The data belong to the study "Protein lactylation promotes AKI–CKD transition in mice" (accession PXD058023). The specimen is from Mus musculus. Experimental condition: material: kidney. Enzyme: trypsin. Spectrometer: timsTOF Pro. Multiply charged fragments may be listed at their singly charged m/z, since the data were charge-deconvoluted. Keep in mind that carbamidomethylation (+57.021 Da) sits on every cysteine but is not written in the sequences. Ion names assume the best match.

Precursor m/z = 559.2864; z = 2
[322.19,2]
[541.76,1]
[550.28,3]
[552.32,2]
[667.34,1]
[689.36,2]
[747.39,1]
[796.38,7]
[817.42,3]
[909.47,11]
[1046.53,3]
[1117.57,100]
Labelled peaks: 552.32 y3 +K[+86.0368]YR, 667.34 y4 +D, 796.38 y5 +E, 909.47 y6 +L, 1046.53 y7 +H, 322.19 b3 +AHL, 550.28 precursor-H2O²⁺, 1117.57 precursor
Potential peptides:
#1 AHLEDK[+86.0368]YR: 85%
#2 something else: 15%
Elemental formula: C49H76N14O16 | Explained intensity: 95% | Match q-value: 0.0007 | Observed mass: 1116.558 Da